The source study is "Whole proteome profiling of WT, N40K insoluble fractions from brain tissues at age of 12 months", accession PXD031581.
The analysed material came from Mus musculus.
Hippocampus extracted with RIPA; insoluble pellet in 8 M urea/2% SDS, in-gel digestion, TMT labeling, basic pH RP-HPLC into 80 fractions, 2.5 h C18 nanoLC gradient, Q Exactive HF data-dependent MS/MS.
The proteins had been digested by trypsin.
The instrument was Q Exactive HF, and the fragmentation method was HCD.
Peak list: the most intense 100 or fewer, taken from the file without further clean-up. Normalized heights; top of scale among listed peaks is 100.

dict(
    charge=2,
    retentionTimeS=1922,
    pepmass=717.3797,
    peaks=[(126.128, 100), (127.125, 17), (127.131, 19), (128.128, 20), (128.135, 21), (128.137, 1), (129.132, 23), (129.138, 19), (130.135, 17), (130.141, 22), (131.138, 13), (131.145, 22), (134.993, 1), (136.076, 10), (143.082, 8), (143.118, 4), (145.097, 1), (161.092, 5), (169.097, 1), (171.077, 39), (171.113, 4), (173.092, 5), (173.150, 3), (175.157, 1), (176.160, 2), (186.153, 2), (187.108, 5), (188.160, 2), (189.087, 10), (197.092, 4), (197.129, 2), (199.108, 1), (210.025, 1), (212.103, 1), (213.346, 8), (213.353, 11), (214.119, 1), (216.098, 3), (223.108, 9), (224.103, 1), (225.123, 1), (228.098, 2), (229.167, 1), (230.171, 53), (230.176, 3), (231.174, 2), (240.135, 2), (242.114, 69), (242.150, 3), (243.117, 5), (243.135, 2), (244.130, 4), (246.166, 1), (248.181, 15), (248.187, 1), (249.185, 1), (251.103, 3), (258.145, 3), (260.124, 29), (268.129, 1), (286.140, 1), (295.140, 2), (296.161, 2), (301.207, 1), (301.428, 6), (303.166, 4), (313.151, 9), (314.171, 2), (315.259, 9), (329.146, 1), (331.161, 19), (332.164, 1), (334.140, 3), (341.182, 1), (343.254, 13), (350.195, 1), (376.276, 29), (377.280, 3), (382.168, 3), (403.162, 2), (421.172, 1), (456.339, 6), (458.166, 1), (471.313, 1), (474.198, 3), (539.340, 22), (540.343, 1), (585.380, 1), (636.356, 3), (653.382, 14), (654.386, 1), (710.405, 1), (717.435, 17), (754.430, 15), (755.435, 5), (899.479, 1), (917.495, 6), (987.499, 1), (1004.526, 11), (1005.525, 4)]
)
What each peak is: 376.276 y1+, 539.340 y2+, 653.382 y3+, 754.430 y4+, 917.495 y5+, 1004.526 y6+, 189.087 b2+, 260.124 b3+, 331.161 b4+, 636.356 y3-NH3+, 899.479 y5-H2O+, 987.499 y6-NH3+, 171.077 b2-H2O+, 242.114 b3-H2O+, 313.151 b4-H2O+, 161.092 a2+, 303.166 a4+, 143.082 internal AA, 143.118 internal AV-CO, 145.097 internal TA-CO, 169.097 internal VS-H2O, 171.113 internal AV, 173.092 internal TA, 187.108 internal VS, 216.098 internal TN, 223.108 internal SY-CO, 240.135 internal AVS-H2O, 242.150 internal AAV, 244.130 internal TAA, 251.103 internal SY, 258.145 internal AVS, 136.076 imm Y, 230.171 cleaved tag, 126.128 tag reporter, 127.125 tag reporter, 127.131 tag reporter, 128.128 tag reporter, 128.135 tag reporter, 128.137 tag reporter, 129.132 tag reporter, 129.138 tag reporter, 130.135 tag reporter, 130.141 tag reporter, 131.138 tag reporter, 131.145 tag reporter, 231.174 cleaved tag iso1, 243.117 b3-H2O+ iso1, 332.164 b4+ iso1, 377.280 y1+ iso1, 540.343 y2+ iso1, 654.386 y3+ iso1, 755.435 y4+ iso1, 1005.525 y6+ iso1
Top hit: STAAVSYTNYK[TMT6plex]
ID confidence: 99%
Calculated mass: 1432.7401 Da
Mass error: +3.3 ppm
Matched intensity: 83%
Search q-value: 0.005
Taxon: Mus musculus
Residues whose order the peaks leave open: S1-T2